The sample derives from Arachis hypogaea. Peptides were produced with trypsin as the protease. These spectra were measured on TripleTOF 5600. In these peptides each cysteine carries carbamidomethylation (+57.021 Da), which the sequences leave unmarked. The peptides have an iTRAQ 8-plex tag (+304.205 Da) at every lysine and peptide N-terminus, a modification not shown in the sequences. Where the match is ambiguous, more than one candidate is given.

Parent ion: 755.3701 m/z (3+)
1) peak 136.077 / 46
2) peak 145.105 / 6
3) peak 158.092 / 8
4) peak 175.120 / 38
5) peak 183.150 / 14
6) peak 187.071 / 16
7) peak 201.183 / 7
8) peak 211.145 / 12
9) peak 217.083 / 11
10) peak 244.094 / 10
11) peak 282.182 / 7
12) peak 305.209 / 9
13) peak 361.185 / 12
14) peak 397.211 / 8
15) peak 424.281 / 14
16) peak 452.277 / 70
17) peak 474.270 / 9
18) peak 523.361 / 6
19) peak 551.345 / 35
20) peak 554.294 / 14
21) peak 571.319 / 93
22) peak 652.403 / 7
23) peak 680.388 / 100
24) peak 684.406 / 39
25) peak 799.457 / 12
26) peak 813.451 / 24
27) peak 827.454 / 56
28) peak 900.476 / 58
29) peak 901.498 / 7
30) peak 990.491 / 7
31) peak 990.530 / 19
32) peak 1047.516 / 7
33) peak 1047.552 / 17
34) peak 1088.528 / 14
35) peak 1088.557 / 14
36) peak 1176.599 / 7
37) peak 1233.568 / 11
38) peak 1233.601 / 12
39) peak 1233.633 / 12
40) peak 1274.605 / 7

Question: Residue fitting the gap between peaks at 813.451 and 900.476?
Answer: Delta = 87.025; match: serine (S) (residue mass 87.032).

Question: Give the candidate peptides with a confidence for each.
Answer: FVEFYGEGMSELPLADR
Assignment confidence: high, 99%
Other candidates: none

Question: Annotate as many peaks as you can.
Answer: 136.077 Imm-Y; 158.092 y1-NH3; 175.120 y1; 183.150 internal LP-CO; 187.071 internal GE; 211.145 internal LP; 217.083 internal SE; 244.094 internal GEG; 282.182 internal PLA; 361.185 y3; 397.211 internal PLAD; 424.281 a1; 452.277 b1; 474.270 y4; 523.361 a2; 551.345 b2; 554.294 y5-NH3; 571.319 y5; 652.403 a3; 680.388 b3; 684.406 y6; 813.451 y7; 827.454 b4; 900.476 y8; 990.530 b5; 1047.552 b6; 1088.528 y10; 1176.599 b7; 1233.601 b8; 1274.605 y12

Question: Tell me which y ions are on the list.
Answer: y1, y3, y4, y5, y6, y7, y8, y10 and y12.

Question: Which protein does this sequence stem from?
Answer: Aconitate hydratase (Ahy_Scaffold1g107159, A0A444WUR2), residues 283 to 299.